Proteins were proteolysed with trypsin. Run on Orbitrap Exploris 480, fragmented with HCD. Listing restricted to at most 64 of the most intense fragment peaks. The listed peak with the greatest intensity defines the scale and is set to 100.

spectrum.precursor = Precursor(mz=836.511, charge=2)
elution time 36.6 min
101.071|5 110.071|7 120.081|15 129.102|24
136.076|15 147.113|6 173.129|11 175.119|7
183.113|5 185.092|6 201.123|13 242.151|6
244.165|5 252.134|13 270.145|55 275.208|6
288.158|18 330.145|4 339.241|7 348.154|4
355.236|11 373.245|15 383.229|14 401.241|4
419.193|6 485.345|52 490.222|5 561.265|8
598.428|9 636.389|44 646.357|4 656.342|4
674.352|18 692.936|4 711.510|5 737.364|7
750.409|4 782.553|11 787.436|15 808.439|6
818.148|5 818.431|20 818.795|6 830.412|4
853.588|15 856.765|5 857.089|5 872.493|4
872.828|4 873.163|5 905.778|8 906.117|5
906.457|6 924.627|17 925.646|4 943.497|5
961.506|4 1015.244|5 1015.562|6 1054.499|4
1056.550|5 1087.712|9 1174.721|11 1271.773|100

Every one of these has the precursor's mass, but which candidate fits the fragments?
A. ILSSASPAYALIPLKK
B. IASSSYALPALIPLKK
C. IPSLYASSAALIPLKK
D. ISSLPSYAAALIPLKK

The answer is ISSLPSYAAALIPLKK, option D. Count the b and y ions that match: 10 for A, 7 for B, 8 for C and 16 for D.

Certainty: 99%
Peak labels: 129.102 y1-H2O | 136.076 imm(Y) | 147.113 y1 | 173.129 a2 | 183.113 b2-H2O | 185.092 int. PS | 201.123 b2 | 270.145 b3-H2O | 275.208 y2 | 288.158 b3 | 330.145 int. PSY-H2O | 339.241 int. PLK | 348.154 int. PSY | 373.245 a4 | 383.229 b4-H2O | 401.241 b4 | 419.193 int. PSYA | 485.345 y4 | 561.265 int. PSYAAA | 598.428 y5 | 636.389 y12++ | 692.936 y13++ | 711.510 y6 | 782.553 y7 | 853.588 y8 | 924.627 y9 | 943.497 b10-H2O | 961.506 b10 | 1174.721 y11 | 1271.773 y12